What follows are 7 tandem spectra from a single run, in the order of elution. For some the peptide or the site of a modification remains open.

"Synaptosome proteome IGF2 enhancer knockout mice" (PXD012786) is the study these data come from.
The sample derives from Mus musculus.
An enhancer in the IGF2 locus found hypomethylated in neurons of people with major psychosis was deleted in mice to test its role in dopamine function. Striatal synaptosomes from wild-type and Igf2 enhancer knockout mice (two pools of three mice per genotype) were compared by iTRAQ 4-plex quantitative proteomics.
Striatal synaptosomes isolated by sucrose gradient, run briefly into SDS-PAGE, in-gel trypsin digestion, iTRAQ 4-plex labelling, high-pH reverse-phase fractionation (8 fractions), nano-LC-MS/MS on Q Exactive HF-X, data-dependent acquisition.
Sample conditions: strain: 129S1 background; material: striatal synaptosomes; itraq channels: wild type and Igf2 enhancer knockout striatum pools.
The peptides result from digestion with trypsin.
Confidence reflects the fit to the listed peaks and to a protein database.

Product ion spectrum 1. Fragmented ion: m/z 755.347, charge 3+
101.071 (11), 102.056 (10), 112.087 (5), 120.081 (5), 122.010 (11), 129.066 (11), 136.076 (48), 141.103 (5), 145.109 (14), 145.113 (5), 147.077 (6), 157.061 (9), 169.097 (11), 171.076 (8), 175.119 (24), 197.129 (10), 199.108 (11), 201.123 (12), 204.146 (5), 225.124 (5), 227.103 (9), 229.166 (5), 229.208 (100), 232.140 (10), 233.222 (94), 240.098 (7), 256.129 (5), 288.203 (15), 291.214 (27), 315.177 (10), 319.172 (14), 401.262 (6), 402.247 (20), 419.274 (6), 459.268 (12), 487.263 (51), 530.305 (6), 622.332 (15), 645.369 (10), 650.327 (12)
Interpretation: (itraq4)-SSPAYC(mmts)TSSSDITEPEQK(itraq4) - 90%
Species: Mus musculus
Fragment matches:
- imm(Q), 101.071
- imm(E), 102.056
- imm(Y), 136.076
- cleaved tag, 145.109
- a1, 204.146
- b1, 232.140
- int(SPA), 256.129
- y1, 291.214
- b2, 319.172
- y2-H2O, 401.262
- y2-NH3, 402.247
- y2, 419.274
- a4, 459.268
- b4, 487.263
- y3-H2O, 530.305
- a5, 622.332
- y4, 645.369
- b5, 650.327

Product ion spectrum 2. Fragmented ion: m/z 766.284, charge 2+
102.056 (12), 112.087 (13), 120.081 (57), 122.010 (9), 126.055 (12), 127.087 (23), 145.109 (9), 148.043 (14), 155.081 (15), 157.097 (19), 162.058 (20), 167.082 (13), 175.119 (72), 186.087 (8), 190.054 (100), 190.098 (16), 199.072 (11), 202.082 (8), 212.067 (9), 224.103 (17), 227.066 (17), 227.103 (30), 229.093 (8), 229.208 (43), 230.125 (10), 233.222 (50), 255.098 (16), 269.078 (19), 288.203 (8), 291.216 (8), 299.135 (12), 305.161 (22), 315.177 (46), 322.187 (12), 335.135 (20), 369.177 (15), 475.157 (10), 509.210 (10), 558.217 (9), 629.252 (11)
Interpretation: (ac)-M(ox)EDGPSNNASC(mmts)FR - 90%
Fragment matches:
- imm(E), 102.056
- imm(R-NH3), 112.087
- imm(F), 120.081
- a1, 162.058
- y1, 175.119
- b1, 190.054
- b2-CH4SO, 255.098
- int(PSN), 299.135
- y2-NH3, 305.161
- y2, 322.187
- y4, 558.217
- y5, 629.252

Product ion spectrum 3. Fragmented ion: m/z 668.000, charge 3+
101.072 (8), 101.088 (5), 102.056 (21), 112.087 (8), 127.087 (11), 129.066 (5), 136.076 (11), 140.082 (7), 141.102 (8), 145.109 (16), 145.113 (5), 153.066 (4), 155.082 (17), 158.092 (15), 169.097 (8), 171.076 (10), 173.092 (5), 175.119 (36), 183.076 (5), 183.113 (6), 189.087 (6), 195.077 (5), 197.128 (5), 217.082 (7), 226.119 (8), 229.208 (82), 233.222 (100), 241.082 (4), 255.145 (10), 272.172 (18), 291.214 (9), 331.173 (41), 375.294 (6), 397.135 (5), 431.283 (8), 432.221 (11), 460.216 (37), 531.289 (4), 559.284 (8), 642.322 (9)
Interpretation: (itraq4)-ADEVTLSEAGSTAGPAEPR - 90%
Species: Mus musculus
Fragment matches:
- imm(E), 102.056
- imm(R-NH3), 112.087
- cleaved tag, 145.109
- y1-NH3, 158.092
- y1, 175.119
- int(AGP), 226.119
- y2-NH3, 255.145
- y2, 272.172
- b2, 331.173
- a3, 432.221
- b3, 460.216
- a4, 531.289
- b4, 559.284
- b5-H2O, 642.322

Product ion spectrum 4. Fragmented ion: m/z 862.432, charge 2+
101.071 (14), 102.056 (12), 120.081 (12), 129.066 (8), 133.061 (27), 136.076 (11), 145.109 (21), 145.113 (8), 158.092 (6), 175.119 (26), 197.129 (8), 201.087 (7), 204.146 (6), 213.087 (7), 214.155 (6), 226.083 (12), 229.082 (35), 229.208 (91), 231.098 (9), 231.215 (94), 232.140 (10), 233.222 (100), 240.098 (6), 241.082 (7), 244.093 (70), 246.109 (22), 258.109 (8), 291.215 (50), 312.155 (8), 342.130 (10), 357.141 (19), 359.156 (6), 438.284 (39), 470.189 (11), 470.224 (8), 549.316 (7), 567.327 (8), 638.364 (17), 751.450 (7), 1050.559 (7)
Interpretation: (itraq4)-STPEDQILYQTER - 70%; alternatively other - 30%
Fragment matches:
- imm(Q), 101.071
- imm(E), 102.056
- imm(Y), 136.076
- cleaved tag, 145.109
- y1-NH3, 158.092
- y1, 175.119
- a1, 204.146
- b1, 232.140
- y8, 1050.559

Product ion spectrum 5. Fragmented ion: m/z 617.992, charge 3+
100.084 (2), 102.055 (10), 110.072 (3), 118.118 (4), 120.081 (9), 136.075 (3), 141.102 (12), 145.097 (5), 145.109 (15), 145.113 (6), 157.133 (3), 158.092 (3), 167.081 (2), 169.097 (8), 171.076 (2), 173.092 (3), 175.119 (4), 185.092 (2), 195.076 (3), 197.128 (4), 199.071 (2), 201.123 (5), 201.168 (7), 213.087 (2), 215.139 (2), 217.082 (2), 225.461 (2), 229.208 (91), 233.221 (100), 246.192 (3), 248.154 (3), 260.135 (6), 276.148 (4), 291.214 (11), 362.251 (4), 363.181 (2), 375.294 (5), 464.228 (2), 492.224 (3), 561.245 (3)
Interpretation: (itraq4)-MSESLETDPAITAAK(itraq4) - 90%
Species: Mus musculus
Fragment matches:
- imm(E), 102.055
- cleaved tag, 145.109
- a1, 248.154
- b1, 276.148
- y1, 291.214
- y2, 362.251
- b2, 363.181
- a3, 464.228
- b3, 492.224
- b4-H2O, 561.245

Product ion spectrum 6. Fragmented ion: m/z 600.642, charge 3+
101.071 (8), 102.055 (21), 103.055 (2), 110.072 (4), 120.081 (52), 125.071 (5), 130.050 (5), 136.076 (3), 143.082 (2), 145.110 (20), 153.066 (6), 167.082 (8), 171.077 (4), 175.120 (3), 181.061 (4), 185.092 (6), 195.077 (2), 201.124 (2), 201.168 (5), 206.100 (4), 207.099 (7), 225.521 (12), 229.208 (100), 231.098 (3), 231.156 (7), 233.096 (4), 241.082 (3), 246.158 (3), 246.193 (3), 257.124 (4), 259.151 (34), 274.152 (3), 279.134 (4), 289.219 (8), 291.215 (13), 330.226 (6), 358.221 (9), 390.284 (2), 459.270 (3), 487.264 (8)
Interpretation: (itraq4)-NVEAQSTEEMFVK(itraq4) - 90%
Species: Mus musculus
Fragment matches:
- imm(Q), 101.071
- imm(E), 102.055
- imm(F), 120.081
- cleaved tag, 145.110
- a1, 231.156
- b1, 259.151
- y1, 291.215
- a2, 330.226
- b2, 358.221
- y2, 390.284
- a3, 459.270
- b3, 487.264

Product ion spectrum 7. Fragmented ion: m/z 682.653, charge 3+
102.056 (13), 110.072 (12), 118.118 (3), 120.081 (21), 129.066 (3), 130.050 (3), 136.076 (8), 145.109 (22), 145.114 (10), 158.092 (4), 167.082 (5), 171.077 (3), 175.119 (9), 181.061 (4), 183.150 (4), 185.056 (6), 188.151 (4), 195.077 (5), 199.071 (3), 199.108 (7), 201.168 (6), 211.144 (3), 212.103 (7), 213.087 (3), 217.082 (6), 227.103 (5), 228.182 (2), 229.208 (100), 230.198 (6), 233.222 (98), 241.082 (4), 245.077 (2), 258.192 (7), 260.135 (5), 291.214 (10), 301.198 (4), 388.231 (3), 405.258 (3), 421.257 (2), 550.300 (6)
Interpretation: (itraq4)-IYEFPETDDEEENK(itraq4) - 90%
Species: Mus musculus
Fragment matches:
- imm(E), 102.056
- imm(F), 120.081
- imm(Y), 136.076
- cleaved tag, 145.109
- a1, 230.198
- b1, 258.192
- y1, 291.214
- y2-NH3, 388.231
- y2, 405.258
- b2, 421.257
- b3, 550.300